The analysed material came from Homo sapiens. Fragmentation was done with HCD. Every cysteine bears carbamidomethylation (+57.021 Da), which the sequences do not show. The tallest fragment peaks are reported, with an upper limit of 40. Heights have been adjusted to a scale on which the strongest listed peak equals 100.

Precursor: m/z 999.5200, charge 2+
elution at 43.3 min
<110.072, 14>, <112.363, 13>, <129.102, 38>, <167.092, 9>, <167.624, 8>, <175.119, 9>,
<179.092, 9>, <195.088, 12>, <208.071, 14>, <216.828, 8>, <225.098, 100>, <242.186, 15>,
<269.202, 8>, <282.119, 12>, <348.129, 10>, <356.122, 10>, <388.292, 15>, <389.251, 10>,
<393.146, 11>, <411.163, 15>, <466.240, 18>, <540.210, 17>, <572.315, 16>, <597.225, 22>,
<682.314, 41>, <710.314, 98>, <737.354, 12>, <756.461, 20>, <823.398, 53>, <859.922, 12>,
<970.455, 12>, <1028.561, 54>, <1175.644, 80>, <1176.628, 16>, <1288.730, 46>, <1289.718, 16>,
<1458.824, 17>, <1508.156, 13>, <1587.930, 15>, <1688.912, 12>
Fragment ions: {"388.292": "y3 +LKK", "756.461": "y7", "1028.561": "y10 +GTN", "1175.644": "y11 +F", "1288.730": "y12 +I", "1458.824": "y14 +GI", "225.098": "b2 +SH", "282.119": "b3 +G", "411.163": "b4 +E", "540.210": "b5 +E", "597.225": "b6 +G", "710.314": "b7 +I", "823.398": "b8 +I", "970.455": "b9 +F", "129.102": "y1-H2O", "393.146": "b4-H2O", "682.314": "a7", "167.092": "int(HG-CO)", "195.088": "int(HG)", "242.186": "int(LK)", "110.072": "H immonium"}
Rank 1: SHGEEGIIFGTNGPVDLKK
Confidence: secure, 99%
Mods: none
Calculated mass: 1997.0218 Da
Error: +1.8 ppm
Share of listed intensity explained: 75%
Cleavages seen: 10 of 18
Precursor neutral mass: 1997.025 Da
Residues the ladder does not order: S1-H2, G10-N12, G13-D16, L17-K19